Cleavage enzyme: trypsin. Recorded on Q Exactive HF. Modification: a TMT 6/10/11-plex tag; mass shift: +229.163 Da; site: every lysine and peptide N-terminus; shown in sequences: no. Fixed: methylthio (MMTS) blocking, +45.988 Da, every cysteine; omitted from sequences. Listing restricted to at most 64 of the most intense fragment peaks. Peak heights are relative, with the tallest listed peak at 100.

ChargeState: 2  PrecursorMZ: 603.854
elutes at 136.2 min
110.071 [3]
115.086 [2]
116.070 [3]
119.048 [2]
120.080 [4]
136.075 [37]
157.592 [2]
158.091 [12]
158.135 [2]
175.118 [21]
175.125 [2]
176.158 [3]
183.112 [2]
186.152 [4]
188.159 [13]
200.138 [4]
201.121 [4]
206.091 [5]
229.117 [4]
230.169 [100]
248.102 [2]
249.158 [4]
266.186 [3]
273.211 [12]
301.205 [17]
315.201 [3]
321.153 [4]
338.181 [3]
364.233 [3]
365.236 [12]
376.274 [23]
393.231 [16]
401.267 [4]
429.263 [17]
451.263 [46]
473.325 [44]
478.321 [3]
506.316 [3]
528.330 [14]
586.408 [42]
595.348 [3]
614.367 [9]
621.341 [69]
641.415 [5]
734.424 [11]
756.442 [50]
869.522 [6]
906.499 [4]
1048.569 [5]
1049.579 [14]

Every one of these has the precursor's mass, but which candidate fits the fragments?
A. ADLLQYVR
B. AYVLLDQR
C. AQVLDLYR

AQVLDLYR, option C. Match counts for b and y ions: 3 for A, 3 for B and 10 for C.

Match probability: 0.99
Ions assigned: 136.075 [immonium Y], 158.091 [y1-17], 175.118 [y1], 230.169 [intact tag], 273.211 [a1], 301.205 [b1], 321.153 [y2-17], 338.181 [y2], 401.267 [a2], 429.263 [b2], 451.263 [y3], 528.330 [b3], 641.415 [b4], 756.442 [b5], 869.522 [b6], 906.499 [y7]